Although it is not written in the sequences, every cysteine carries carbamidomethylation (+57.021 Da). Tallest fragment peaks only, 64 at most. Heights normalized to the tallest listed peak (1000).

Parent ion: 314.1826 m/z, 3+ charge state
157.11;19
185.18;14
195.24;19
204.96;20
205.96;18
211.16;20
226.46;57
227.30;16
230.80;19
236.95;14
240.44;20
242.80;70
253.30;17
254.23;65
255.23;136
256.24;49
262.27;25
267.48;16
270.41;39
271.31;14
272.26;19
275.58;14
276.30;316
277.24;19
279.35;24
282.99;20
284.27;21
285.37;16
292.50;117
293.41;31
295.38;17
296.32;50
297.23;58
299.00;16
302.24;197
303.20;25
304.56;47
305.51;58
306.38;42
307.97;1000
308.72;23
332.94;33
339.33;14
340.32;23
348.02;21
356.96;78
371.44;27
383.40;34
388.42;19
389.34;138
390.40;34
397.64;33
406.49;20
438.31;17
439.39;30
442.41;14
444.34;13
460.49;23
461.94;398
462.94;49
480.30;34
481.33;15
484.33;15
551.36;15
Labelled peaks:
- 276.30: b(2) +KM(+15.99)
- 389.34: y(3) or b(3)
Sequences that fit:
  KM(+15.99)LYTLR (30%)
  QVEVTVHK via the M+1 peak (15%)
The evidence is split between these peptides.
Measured neutral mass: 939.526 Da

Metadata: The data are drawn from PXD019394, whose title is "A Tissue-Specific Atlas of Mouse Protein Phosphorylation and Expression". Origin (species): Mus musculus. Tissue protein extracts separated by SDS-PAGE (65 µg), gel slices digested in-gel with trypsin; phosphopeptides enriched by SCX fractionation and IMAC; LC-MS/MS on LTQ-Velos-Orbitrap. Digestion protease: trypsin. Note that fragmentation was by CID. Fragment tolerance: 0.5 m/z.